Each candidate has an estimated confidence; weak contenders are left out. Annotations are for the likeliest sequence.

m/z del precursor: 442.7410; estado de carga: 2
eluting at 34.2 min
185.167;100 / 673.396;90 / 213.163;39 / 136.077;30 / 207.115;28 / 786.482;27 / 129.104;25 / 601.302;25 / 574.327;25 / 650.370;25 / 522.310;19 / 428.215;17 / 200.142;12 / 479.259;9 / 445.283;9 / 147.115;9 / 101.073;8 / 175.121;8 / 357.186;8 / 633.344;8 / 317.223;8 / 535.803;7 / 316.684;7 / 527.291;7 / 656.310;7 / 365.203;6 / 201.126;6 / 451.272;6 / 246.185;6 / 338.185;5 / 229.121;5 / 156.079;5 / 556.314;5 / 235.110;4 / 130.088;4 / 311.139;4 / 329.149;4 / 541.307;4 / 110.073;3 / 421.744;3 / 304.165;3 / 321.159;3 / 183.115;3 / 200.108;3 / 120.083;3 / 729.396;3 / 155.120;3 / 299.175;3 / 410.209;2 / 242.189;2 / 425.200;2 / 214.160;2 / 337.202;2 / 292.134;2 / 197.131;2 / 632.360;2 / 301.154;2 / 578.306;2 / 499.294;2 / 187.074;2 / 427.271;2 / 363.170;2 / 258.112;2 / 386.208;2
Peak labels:
  175.121 y1
  338.185 y2
  451.272 y3
  522.310 y4
  650.370 y5
  235.110 b2
  363.170 b3
  321.159 y2-NH3
  633.344 y5-NH3
  207.115 a2
  101.073 imm(Q)
  136.077 imm(Y)
Proposed sequence: AYQALYR
Confidence: secure
Modifications: none | Monoisotopic mass: 883.4552 Da | Share of listed intensity explained: 21% | Cleavages seen: 5 of 6 | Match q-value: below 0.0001 | Neutral mass: 883.467 Da
Probably co-isolated: VLVEQAVK/2 at m/z 443.28, with y1 147.115, b2 213.163, y2 246.185, y3 317.223, y4 445.283, y5 574.327, y6 673.396, y7 786.482

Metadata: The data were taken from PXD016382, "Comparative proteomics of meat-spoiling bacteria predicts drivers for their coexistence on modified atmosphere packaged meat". Sample details: material: bacterial cells; medium: meat simulation medium; time: exponential growth phase. Digestion was done with trypsin. Data were collected with HCD fragmentation on Q Exactive HF-X.